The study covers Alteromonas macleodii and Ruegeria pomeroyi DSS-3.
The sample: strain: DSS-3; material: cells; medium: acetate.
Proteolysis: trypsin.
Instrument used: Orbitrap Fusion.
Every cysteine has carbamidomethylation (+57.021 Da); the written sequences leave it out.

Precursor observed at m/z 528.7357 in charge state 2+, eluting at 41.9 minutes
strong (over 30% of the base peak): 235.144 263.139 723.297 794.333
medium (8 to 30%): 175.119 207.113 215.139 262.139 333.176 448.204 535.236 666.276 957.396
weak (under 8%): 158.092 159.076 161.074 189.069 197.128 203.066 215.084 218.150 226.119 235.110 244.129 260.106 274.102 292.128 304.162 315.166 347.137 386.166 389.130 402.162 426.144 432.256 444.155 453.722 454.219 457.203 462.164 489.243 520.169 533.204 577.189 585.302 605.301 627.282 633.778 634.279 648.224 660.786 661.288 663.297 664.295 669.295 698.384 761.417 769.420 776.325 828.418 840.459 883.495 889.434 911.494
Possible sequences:
* VYAGMSDADK | very high
Modifications: none
Molecular formula: C44H69N11O17S
Calculated mass: 1055.4594 Da
Mass error: -2.4 ppm
Explained intensity: 69%
Bonds covered: 8 of 9
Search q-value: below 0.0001
Source protein: Solute-binding protein SPO1773 (dctP, Q5LSJ5)
Location: 245-254
Protein's organism: Ruegeria pomeroyi
Measured neutral mass: 1055.457 Da
Residues the ladder does not order: D9-K10
Fragment assignments: 262.14 is y2 +DK | 333.18 is y3 +A | 448.20 is y4 +D | 535.24 is y5 +S | 666.28 is y6 +M | 723.30 is y7 +G | 794.33 is y8 +A | 957.40 is y9 +Y | 263.14 is b2 +VY | 244.13 is y2-H2O | 315.17 is y3-H2O | 776.33 is y8-H2O | 235.14 is a2 | 161.07 is internal GM-CO | 189.07 is internal GM | 203.07 is internal SD | 260.11 is internal AGM | 274.10 is internal SDA | 292.13 is internal YAG | 347.14 is internal AGMS | 389.13 is internal SDAD
Looks chimeric with: ERVEALAAAK, 2+, precursor 529.30. Ions: 218.15 is y2 | 585.30 is b5 | 698.38 is b6 | 769.42 is b7 | 840.46 is b8 | 911.49 is b9